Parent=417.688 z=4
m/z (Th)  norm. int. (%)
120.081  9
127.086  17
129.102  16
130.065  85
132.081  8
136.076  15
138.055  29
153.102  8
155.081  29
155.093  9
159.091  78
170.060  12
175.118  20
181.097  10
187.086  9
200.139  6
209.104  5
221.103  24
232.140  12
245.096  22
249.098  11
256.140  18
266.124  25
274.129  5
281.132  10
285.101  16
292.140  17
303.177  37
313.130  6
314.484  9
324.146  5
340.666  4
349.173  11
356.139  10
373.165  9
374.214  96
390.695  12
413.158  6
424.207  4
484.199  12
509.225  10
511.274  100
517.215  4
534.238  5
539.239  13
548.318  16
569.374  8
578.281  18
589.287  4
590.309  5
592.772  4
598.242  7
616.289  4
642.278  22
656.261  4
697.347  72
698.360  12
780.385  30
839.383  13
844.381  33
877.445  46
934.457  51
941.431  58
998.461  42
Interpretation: AM[+15.9949]HQWGPM[+15.9949]WHAAGR (prob. 99%)
Matched intensity: 65%
Neutral mass: 1666.723 Da
Stretches of unproven order: A1-H3
Marked peaks: 175.118 (y1), 232.140 (y2), 303.177 (y3), 374.214 (y4), 511.274 (y5), 256.140 (y5²⁺), 697.347 (y6), 844.381 (y7), 941.431 (y8), 314.484 (y8³⁺), 998.461 (y9), 592.772 (y10²⁺), 356.139 (b3), 484.199 (b4), 340.666 (y6-NH3²⁺), 780.385 (y7-CH4SO), 877.445 (y8-CH4SO), 934.457 (y9-CH4SO), 155.081 (b2-CH4SO), 292.140 (b3-CH4SO), 209.104 (int HA), 245.096 (int PM[+15.9949]), 266.124 (int HQ), 285.101 (int M[+15.9949]H), 324.146 (int WH), 413.158 (int M[+15.9949]HQ), 509.225 (int HQWG), 159.091 (Imm-W)

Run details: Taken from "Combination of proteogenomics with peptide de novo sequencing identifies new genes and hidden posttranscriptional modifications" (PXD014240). The specimen is from Sordaria macrospora. Sample details: strain: R19027 (wild type); genotype: wild type; genome: PRJNA391581; material: mycelium; time: 7 days; medium: BMM liquid medium; method: trypsin digestion, pH 8. Proteins were digested with trypsin.